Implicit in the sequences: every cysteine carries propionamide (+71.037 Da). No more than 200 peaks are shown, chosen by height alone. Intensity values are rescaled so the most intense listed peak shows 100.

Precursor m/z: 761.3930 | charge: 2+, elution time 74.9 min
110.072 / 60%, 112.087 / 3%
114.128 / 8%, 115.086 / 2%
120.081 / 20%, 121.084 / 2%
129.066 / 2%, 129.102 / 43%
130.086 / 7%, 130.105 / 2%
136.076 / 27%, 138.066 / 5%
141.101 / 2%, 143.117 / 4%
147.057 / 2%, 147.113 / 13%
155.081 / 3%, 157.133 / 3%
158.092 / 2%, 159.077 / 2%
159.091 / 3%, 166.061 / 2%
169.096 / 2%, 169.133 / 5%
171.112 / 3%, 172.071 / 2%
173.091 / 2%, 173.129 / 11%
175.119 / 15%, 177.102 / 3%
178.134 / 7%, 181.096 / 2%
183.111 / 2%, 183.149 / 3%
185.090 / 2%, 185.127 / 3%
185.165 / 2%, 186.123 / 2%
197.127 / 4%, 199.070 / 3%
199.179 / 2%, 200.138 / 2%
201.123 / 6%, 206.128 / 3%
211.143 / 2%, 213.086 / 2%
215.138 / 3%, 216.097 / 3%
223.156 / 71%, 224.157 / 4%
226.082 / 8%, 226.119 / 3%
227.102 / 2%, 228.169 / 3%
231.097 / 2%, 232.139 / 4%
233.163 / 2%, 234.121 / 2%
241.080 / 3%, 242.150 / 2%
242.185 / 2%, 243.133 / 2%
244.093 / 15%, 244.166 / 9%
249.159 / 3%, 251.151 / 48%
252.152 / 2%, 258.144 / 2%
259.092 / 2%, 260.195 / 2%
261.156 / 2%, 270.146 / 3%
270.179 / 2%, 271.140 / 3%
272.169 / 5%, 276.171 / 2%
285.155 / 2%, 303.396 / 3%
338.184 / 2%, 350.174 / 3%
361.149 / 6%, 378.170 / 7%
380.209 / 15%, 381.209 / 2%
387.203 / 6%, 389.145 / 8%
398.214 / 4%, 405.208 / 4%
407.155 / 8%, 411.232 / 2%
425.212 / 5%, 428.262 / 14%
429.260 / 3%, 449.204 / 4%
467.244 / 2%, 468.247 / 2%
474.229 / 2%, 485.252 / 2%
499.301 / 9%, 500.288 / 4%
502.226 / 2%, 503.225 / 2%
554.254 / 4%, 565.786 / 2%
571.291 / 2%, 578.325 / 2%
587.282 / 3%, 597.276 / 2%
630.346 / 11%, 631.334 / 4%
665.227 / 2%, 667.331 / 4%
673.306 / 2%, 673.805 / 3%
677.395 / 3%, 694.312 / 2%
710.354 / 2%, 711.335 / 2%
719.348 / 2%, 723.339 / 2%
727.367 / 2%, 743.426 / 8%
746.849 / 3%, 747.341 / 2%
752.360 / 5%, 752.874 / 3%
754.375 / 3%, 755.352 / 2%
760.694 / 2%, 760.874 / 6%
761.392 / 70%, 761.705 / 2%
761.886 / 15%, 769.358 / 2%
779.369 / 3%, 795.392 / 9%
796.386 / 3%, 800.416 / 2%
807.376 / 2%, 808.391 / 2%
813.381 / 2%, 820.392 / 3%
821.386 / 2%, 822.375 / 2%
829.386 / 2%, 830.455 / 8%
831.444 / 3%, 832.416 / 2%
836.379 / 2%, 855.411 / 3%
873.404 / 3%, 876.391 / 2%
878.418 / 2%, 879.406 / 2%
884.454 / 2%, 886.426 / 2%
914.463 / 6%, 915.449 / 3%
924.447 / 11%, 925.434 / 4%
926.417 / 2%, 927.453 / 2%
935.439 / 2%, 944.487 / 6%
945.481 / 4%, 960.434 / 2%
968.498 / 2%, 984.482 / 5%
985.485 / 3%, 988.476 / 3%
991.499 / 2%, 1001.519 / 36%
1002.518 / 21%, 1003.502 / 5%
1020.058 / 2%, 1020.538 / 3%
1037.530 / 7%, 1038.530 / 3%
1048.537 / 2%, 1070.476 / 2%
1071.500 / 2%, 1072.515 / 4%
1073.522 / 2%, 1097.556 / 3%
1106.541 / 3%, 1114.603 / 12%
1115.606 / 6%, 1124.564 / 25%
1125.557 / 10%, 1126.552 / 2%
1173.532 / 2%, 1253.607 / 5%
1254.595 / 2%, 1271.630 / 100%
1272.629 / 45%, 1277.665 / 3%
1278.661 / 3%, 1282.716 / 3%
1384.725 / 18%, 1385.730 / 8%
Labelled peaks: {"175.119": "y1 +R", "425.212": "y3 +YS", "554.254": "y4 +E", "667.331": "y5 +L", "795.392": "y6 +Q", "924.447": "y7 +E", "1037.530": "y8 +L", "1124.564": "y9 +S", "1271.630": "y10 +F", "1384.725": "y11 +I", "251.151": "b2 +HI", "398.214": "b3 +F", "485.252": "b4 +S", "727.367": "b6 +LE", "1097.556": "b9 +QLE", "158.092": "y1-NH3", "1106.541": "y9-H2O", "1253.607": "y10-H2O", "380.209": "b3-H2O", "467.244": "b4-H2O", "223.156": "a2", "752.874": "precursor-NH3^2+", "761.392": "precursor^2+", "173.129": "int. SL-CO", "183.111": "int. SL-H2O", "201.123": "int. SL", "215.138": "int. LE-CO", "242.150": "int. QL", "243.133": "int. LE", "110.072": "immonium H", "112.087": "immonium R-NH3", "120.081": "immonium F", "136.076": "immonium Y", "121.084": "immonium F isotope", "224.157": "a2 isotope", "252.152": "b2 isotope", "381.209": "b3-H2O isotope", "1038.530": "y8 isotope", "1125.557": "y9 isotope", "1126.552": "y9 2nd isotope", "1272.629": "y10 isotope", "1385.730": "y11 isotope"}
Top candidate: HIFSLEQLEYSR (confidence 99%)
Monoisotopic mass: 1520.7623 Da | Precursor mass error: +6.0 ppm | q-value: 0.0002 | From protein: Unconventional myosin-X (MYO10, Q9HD67) | Protein's organism: Homo sapiens

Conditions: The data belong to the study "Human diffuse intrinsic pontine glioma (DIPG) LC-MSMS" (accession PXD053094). Derived from Homo sapiens. Sample conditions: material: anti-Flag immunoprecipitate from whole-cell lysate; extract: Flag affinity pull-down, SDS-PAGE gel bands. Protein cleavage by trypsin. Mass spectrometer: Q Exactive HF. Fragmentation method: HCD.